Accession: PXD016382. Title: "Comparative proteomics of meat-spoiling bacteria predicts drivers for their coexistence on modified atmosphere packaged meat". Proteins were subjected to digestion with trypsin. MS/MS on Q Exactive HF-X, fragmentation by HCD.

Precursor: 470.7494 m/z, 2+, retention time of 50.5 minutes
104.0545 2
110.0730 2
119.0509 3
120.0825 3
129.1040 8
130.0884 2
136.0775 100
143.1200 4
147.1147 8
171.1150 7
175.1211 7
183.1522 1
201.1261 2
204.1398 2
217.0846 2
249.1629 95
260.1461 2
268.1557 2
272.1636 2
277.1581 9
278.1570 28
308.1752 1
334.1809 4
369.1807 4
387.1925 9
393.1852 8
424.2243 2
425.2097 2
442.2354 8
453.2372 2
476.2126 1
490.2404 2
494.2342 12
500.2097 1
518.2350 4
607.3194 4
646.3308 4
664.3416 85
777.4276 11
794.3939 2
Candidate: YIGLTDMK
Confidence: 0.99
Alternatives: -
Molecular formula: C42H69N9O13S
Calculated mass: 939.4736 Da
Precursor mass error: +11.4 ppm
Intensity explained: 89%
Cleavages seen: 7 of 7
Measured neutral mass: 939.484 Da
Peptide ends: one end was not made by the enzyme
Ions assigned:
104.0545 2 immonium M
110.0730 2 n/a
119.0509 3 n/a
120.0825 3 n/a
129.1040 8 y1-H2O+
130.0884 2 y1-NH3+
136.0775 100 immonium Y
143.1200 4 internal-IG-CO
147.1147 8 y1+
171.1150 7 internal-IG
175.1211 7 n/a
183.1522 1 n/a
201.1261 2 n/a
204.1398 2 n/a
217.0846 2 internal-TD
249.1629 95 a2+
260.1461 2 y2-H2O+
268.1557 2 n/a
272.1636 2 internal-GLT
277.1581 9 b2+
278.1570 28 y2+
308.1752 1 n/a
334.1809 4 b3+
369.1807 4 n/a
387.1925 9 internal-GLTD
393.1852 8 y3+
424.2243 2 n/a
425.2097 2 n/a
442.2354 8 n/a
453.2372 2 n/a
476.2126 1 n/a
490.2404 2 n/a
494.2342 12 y4+
500.2097 1 n/a
518.2350 4 n/a
607.3194 4 y5+
646.3308 4 y6-H2O+
664.3416 85 y6+
777.4276 11 y7+
794.3939 2 n/a